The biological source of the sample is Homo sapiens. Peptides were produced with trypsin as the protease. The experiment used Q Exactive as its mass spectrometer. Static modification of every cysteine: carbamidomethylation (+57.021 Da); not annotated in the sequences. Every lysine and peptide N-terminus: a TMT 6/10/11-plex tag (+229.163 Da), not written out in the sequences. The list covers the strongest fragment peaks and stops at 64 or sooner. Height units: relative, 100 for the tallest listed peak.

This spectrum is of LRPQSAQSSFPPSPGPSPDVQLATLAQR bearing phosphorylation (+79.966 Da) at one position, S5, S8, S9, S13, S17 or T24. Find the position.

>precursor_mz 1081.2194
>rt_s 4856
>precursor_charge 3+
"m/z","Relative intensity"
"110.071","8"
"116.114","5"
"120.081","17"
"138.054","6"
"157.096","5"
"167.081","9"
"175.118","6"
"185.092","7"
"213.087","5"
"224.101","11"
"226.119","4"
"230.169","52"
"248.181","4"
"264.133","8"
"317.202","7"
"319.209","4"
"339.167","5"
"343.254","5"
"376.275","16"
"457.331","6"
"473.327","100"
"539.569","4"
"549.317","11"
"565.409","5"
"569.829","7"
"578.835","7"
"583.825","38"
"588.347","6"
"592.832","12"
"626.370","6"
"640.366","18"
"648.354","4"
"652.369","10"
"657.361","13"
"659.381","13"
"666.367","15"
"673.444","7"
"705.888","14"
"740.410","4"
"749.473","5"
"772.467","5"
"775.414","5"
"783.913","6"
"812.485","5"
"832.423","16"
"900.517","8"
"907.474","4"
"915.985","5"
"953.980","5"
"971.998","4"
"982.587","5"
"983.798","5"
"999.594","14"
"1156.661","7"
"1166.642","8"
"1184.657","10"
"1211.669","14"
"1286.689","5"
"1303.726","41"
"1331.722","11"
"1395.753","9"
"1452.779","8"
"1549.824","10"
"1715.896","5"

The modification is assigned to S13: LRPQSAQSSFPPS(+79.97)PGPSPDVQLATLAQR. The assignment to S13 agrees with b9(2+) at 592.832, b10(2+) at 666.367 and b10 at 1331.722, while the assignment to S9 does not. On the basis of y13 at 1395.753, y14 at 1452.779 and y15 at 1549.824, the site that fits is S13, not S17. Fits S13, not S8: b9(2+) at 592.832, b10(2+) at 666.367 and b10 at 1331.722.

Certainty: 85%
Lower-ranked matches: LRPQSAQSS(+79.97)FPPSPGPSPDVQLATLAQR (15%)
Peak labels for the leading candidate: 175.118 y1, 588.347 y5, 659.381 y6, 772.467 y7, 900.517 y8, 999.594 y9, 1211.669 y11, 1395.753 y13, 1452.779 y14, 1549.824 y15, 775.414 y15(2+), 343.254 b1, 549.317 b8(2+), 1184.657 b9, 592.832 b9(2+), 1331.722 b10, 666.367 b10(2+), 1715.896 y17-H3PO4, 1166.642 b9-H2O, 583.825 b9-H2O(2+), 657.361 b10-H2O(2+), 705.888 b11-H2O(2+), 1156.661 a9, 1303.726 a10, 339.167 int PGPS, 120.081 Imm-F, 230.169 whole tag